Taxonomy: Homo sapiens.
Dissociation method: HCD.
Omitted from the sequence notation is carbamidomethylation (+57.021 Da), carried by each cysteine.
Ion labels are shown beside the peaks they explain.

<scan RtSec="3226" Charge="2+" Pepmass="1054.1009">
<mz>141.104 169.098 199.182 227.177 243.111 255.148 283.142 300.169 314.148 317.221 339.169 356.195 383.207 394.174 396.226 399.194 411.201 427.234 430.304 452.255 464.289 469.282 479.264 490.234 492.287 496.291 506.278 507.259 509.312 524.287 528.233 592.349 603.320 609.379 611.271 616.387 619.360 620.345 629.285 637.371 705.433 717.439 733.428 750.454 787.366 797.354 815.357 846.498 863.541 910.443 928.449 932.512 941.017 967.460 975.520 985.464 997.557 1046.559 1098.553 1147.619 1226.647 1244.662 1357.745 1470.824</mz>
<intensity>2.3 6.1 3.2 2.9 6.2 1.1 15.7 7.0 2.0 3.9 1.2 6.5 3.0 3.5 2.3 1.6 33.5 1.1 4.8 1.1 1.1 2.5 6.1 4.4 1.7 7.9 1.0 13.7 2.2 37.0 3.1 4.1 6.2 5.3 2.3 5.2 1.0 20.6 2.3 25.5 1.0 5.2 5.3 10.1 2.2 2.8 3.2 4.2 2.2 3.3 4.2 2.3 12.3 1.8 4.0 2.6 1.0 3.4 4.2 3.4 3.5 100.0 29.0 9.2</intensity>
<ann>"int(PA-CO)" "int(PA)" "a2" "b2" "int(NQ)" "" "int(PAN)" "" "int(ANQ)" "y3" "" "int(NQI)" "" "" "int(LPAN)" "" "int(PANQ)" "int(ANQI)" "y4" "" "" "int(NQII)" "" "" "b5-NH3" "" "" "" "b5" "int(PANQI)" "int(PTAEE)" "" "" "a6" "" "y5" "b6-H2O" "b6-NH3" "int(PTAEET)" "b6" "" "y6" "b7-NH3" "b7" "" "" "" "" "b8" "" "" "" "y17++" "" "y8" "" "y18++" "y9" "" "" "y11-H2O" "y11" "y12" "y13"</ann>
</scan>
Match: LLPANQIIPTAEETWLGLK
How sure: 99%
Elemental formula: C98H159N23O28; Precursor mass error: +7.0 ppm; Share of listed intensity explained: 79%; From protein: Carboxypeptidase A4 (CPA4, Q9UI42); Position in protein: 392-410; Taxon: Homo sapiens; Order taken from the database: P3-N5, P9-T10, G17-K19